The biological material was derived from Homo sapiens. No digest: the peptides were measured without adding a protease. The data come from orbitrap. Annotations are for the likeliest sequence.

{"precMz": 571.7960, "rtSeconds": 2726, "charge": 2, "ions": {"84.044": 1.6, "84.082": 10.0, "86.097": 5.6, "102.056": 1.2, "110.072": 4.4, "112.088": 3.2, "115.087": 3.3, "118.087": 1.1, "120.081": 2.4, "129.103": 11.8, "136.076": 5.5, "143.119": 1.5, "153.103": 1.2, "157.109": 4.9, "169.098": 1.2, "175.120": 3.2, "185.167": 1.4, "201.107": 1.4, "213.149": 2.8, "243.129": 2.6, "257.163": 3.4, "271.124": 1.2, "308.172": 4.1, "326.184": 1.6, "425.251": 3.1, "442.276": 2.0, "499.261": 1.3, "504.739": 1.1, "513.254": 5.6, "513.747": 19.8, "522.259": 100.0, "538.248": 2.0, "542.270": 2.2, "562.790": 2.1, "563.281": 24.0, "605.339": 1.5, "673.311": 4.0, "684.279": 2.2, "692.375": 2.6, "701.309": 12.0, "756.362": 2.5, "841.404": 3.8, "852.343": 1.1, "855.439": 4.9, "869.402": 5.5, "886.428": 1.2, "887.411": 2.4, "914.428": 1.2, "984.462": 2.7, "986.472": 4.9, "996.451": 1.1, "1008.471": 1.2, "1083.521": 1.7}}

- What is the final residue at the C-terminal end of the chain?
  Residue: valine (V).

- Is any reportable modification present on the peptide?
  No, nothing to report.

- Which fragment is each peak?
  [(118.09, "y1+"), (442.28, "y4+"), (605.34, "y5+"), (692.38, "y6+"), (855.44, "y7+"), (986.47, "y8+"), (538.25, "b4+"), (701.31, "b5+"), (869.40, "b7+"), (513.25, "b8++"), (257.16, "y2-NH3+"), (425.25, "y4-NH3+"), (271.12, "b2-NH3+"), (684.28, "b5-NH3+"), (1008.47, "b8-NH3+"), (504.74, "b8-NH3++"), (673.31, "a5+"), (841.40, "a7+"), (562.79, "p-H2O++"), (563.28, "p-NH3++"), (112.09, "immonium R-NH3"), (136.08, "immonium Y")]

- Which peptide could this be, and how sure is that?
  RMYSYPARV, probability 99%

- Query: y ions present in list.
  y1, y4, y5, y6, y7 and y8.

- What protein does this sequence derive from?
  Heterogeneous nuclear ribonucleoproteins C1/C2 (HNRNPC, P07910), residues 135 to 143.

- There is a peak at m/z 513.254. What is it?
  The peak at m/z 513.254 comes from b8++, that is, the first 8 residues (RMYSYPAR), charge 2+.